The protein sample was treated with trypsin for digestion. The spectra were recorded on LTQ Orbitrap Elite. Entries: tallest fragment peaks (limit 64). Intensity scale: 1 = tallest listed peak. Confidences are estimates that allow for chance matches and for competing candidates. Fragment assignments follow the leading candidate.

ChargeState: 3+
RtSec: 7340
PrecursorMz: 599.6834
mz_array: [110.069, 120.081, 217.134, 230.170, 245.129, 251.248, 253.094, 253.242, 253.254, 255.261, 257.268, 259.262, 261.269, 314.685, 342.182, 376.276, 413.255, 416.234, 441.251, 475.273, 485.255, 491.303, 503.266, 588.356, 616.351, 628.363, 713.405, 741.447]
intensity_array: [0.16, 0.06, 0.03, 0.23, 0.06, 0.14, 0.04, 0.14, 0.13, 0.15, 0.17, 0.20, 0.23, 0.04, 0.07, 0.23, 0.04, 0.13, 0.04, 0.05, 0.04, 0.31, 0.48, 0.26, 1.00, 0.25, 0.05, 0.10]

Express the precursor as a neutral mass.
1796.028 Da = 3 × (m/z − 1.00728).

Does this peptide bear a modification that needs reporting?
Yes, a TMT 6/10/11-plex tag on the N-terminus and a TMT 6/10/11-plex tag on K12.

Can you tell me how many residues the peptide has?
It contains 12 residues.

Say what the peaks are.
376.276: y1+
491.303: y2+
628.363: y3+
314.685: y3++
741.447: y4+
416.234: b2+
503.266: b3+
616.351: b4+
713.405: b5+
485.255: b3-H2O+
475.273: a3+
588.356: a4+
217.134: internal PF-CO
245.129: internal PF
253.094: internal HD
342.182: internal PPF
441.251: internal PPFV
110.069: imm H
120.081: imm F
230.170: whole tag

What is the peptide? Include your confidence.
(tmt)-ADSLPPFVLHDK(tmt) [99%]

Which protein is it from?
Prenylcysteine oxidase / farnesylcysteine lyase (MGAL_10B029304, A0A8B6ET55), residues 424 to 435.